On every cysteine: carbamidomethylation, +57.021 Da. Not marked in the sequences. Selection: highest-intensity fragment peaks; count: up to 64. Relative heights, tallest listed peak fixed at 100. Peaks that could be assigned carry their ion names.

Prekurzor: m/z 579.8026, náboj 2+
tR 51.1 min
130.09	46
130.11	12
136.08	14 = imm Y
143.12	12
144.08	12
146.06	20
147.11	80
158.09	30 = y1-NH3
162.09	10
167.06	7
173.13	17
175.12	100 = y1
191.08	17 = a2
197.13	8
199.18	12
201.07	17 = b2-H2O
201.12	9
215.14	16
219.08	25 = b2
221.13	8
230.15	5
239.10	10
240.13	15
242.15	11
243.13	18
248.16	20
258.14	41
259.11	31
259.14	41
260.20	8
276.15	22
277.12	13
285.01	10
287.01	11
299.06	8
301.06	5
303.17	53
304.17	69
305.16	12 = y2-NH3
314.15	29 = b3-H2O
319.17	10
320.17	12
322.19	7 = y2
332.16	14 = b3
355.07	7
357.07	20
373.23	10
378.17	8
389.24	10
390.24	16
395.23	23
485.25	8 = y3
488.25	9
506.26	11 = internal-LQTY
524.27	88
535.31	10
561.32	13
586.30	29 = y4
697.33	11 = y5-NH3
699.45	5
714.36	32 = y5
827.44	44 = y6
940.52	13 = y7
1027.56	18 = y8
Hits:
* MSILQTYFR: 0.99
Calculated monoisotopic mass: 1157.5903 Da; Error: +0.3 ppm; Matched intensity: 32%; Organism: Equus caballus; Order not shown by the fragments: none

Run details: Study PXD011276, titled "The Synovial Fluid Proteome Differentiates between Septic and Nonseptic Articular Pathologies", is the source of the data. This one is from Equus caballus. Experimental condition: material: synovial fluid; health: healthy; collection: post mortem, abattoir; extract: ProteoMiner low-abundance protein enrichment, on-bead tryptic digest. The proteins had been digested by trypsin. Data were collected on Q Exactive.